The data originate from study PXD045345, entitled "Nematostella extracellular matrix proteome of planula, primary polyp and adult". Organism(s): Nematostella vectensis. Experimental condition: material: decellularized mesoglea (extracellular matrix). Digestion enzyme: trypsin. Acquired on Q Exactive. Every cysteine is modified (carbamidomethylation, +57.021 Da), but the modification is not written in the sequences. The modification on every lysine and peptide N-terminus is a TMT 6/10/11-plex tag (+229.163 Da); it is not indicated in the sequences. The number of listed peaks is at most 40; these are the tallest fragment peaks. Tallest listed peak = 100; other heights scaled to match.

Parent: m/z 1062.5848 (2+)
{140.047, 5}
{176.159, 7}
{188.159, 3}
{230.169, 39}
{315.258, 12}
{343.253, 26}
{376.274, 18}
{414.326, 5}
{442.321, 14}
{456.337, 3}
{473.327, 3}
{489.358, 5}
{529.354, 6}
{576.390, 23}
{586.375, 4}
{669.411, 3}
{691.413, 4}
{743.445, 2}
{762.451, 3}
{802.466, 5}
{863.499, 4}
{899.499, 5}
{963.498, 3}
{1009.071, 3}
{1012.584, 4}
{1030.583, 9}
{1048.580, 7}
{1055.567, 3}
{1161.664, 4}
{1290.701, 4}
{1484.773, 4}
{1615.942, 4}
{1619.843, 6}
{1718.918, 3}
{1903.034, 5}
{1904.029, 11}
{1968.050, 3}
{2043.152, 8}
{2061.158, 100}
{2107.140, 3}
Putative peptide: LVSGM(ox)TELGQTADSLK (prob. 98%)
Theoretical neutral mass: 2123.1550 Da; Precursor error: +0.0 ppm; Intensity explained: 54%; Cleavages seen: 13 of 15; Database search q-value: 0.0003; Protein: Uncharacterized protein (NEMVEDRAFT_v1g221291, A7T2A8); Organism: Nematostella vectensis; Residues whose order the peaks leave open: M5-T6, G9-Q10
Explained peaks: 230.169 [whole tag], 315.258 [a1+], 343.253 [b1+], 376.274 [y1+], 414.326 [a2+], 442.321 [b2+], 489.358 [y2+], 529.354 [b3+], 576.390 [y3+], 586.375 [b4+], 669.411 [b5-CH4SO+], 691.413 [y4+], 762.451 [y5+], 863.499 [y6+], 899.499 [b7-CH4SO+], 963.498 [b7+], 1012.584 [b8-CH4SO+], 1030.583 [precursor-CH4SO++], 1048.580 [y8+], 1161.664 [y9+], 1290.701 [y10+], 1484.773 [b13-CH4SO+]